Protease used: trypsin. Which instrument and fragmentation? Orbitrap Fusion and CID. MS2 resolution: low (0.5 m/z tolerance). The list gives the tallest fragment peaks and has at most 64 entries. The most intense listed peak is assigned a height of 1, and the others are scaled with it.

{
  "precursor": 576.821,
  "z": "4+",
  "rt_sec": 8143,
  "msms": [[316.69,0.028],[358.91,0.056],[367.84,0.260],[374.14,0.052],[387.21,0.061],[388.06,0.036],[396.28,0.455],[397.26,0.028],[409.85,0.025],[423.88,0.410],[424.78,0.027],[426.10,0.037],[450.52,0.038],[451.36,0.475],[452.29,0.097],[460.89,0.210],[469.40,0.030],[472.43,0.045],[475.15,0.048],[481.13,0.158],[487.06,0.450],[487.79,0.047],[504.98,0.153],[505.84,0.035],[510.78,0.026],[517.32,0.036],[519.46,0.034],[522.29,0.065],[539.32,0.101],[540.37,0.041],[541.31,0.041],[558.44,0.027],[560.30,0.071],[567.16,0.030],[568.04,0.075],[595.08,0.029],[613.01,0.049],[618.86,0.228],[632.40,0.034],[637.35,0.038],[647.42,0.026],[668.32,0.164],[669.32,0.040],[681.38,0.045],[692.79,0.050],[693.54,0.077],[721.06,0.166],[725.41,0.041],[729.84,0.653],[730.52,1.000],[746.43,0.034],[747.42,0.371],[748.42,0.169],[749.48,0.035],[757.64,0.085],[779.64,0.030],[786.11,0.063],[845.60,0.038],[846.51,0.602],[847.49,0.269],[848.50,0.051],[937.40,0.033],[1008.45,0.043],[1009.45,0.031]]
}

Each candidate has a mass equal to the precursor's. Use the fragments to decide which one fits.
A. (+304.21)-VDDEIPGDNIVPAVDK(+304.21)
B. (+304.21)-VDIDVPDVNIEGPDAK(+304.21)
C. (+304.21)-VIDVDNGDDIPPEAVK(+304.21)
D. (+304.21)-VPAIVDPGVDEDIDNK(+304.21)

Choice B ((+304.21)-VDIDVPDVNIEGPDAK(+304.21)).

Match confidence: fairly confident, 95%
Assigned peaks: y1 (451.36), y2 (522.29), y3 (637.35), y4++ (367.84), y5++ (396.28), y6++ (460.89), y10++ (681.38), y11++ (729.84), y12++ (779.64), b2 (519.46), b3 (632.40), b4 (747.42), b5 (846.51), b5++ (423.88), b11++ (757.64), y11-H2O++ (721.06), y1 M+1 (452.29), b4 M+1 (748.42), b5 M+1 (847.49)